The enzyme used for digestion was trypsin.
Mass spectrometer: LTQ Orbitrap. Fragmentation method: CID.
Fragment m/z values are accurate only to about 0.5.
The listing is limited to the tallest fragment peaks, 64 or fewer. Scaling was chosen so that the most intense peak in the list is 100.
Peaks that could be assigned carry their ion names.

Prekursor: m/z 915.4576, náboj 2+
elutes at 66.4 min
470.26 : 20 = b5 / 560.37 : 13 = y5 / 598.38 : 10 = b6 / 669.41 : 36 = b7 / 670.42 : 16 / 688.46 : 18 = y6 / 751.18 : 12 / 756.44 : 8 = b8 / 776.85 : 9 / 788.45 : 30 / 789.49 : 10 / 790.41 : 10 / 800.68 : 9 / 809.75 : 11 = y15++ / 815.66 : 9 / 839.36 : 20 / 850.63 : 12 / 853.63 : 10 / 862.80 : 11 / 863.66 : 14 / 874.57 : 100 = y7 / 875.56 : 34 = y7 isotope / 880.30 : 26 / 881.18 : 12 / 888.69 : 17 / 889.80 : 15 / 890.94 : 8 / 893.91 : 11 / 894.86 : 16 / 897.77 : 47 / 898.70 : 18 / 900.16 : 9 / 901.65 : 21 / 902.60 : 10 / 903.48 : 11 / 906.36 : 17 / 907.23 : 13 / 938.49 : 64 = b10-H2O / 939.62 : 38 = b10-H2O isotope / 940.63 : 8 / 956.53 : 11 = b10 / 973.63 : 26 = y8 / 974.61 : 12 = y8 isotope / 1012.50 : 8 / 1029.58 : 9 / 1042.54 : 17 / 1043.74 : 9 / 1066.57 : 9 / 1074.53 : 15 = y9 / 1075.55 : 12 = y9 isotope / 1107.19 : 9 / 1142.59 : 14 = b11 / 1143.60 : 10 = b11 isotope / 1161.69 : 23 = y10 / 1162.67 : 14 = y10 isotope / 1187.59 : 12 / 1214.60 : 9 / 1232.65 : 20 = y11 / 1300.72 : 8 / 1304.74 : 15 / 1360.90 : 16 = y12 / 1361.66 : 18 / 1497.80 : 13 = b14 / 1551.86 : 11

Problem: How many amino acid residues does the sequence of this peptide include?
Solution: Peptide length = 17 residues.

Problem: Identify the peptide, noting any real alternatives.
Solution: [Gln->pyro-Glu]-QTSGLQASTVWQNLDAK
Assignment confidence: very strong

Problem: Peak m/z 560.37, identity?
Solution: Ion: y5. m/z: 560.37. Corresponds to the last 5 residues (NLDAK), charge 1+.

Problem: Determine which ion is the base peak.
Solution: Identity of m/z 874.57: y7 - the last 7 residues (WQNLDAK), charge 1+.

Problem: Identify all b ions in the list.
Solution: b5, b6, b7, b8, b10, b11 and b14.

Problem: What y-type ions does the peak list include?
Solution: y5, y6, y7, y8, y9, y10, y11, y12 and y15.